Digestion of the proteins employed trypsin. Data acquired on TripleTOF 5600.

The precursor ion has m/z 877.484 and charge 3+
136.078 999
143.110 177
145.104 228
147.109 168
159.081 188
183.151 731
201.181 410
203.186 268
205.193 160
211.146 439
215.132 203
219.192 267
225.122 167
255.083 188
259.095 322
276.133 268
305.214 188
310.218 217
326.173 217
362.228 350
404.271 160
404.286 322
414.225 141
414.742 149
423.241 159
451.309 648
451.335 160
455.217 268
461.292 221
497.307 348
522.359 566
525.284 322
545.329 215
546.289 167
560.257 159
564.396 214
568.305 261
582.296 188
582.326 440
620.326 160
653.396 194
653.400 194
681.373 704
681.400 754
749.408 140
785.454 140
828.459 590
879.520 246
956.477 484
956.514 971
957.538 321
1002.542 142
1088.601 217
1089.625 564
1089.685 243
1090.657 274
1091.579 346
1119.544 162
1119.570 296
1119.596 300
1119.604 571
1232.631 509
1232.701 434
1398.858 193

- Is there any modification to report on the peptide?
  Yes, the peptide is modified: an iTRAQ 8-plex tag on the N-terminus and an iTRAQ 8-plex tag on K18.

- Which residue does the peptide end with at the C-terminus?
  K (lysine).

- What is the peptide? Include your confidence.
  (+304.21)-GYGVFQYLPLVPIDEIAK(+304.21)
Confidence: 99%

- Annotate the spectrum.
  Y immonium: 136.078
cleaved tag: 305.214
PID internal: 326.173
b1: 362.228
y1: 451.309
PIDE internal: 455.217
a2: 497.307
y2: 522.359
y7^2: 545.329
b3: 582.326
a4: 653.396
b4: 681.400
b5: 828.459
y5: 879.520
b6: 956.514
y7: 1089.625
b7: 1119.570
y10: 1398.858

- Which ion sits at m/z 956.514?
  The identity of the m/z 956.514 peak is b6: the first 6 residues (GYGVFQ), charge 1+.

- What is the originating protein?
  REF/SRPP-like protein (Ahy_A03g010168, A0A445DLF0), residues 207 to 224; number of other genes with the same peptide: 1.

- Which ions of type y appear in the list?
  y1, y2, y5, y7 and y10.

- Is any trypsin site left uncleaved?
  Zero.